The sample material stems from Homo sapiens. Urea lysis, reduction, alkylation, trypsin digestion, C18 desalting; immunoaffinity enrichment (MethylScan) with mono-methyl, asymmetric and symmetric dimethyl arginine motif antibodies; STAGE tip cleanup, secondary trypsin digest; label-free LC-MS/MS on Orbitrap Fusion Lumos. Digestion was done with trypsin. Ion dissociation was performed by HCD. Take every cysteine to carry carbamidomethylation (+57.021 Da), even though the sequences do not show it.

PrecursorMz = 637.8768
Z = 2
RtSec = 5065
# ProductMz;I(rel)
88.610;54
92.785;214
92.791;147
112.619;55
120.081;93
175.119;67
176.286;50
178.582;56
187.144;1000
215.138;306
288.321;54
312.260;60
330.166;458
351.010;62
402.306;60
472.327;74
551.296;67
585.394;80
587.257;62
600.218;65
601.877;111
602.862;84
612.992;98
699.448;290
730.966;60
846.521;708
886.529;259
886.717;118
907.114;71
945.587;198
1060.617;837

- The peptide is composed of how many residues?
  11 residues in total.

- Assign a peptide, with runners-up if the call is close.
  TLDVFNIILAR - confident

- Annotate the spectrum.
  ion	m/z
imm F	120.081
y1	175.119
a2	187.144
b2	215.138
b3	330.166
y4	472.327
y6	699.448
y7	846.521
y8	945.587
y9	1060.617

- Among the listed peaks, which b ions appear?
  b2 and b3.

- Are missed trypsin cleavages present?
  No site was missed.